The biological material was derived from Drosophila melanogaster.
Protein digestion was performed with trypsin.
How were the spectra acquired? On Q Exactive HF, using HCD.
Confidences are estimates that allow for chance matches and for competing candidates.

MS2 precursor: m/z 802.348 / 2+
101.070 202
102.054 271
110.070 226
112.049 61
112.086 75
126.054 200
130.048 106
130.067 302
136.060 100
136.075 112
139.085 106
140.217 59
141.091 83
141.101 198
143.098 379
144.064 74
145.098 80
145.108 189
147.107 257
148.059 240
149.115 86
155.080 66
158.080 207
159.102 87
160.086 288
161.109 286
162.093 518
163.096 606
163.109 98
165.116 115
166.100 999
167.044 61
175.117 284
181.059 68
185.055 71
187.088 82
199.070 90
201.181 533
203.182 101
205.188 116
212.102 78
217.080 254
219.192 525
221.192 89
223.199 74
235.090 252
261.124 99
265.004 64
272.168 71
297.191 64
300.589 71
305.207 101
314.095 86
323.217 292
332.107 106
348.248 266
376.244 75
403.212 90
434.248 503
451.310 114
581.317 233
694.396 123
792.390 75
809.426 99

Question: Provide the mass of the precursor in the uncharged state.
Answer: 1602.681 Da, found by subtracting 1.00728 from the m/z and multiplying the difference by 2.

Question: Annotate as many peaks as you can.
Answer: 102.05 is immonium E, 130.05 is y(1)-H2O, 148.06 is y(1), 217.08 is y(2)-H2O, 235.09 is y(2), 305.21 is cleaved tag, 332.11 is y(3)-NH3, 434.25 is b(1), 581.32 is b(2), 694.40 is b(3), 809.43 is b(4)

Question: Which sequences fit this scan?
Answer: {"[iTRAQ8plex]-EFIDTDDDNSE": 0.99}

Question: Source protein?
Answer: Uncharacterized protein (Ctr9L, Q9W1T9), residues 912 to 922.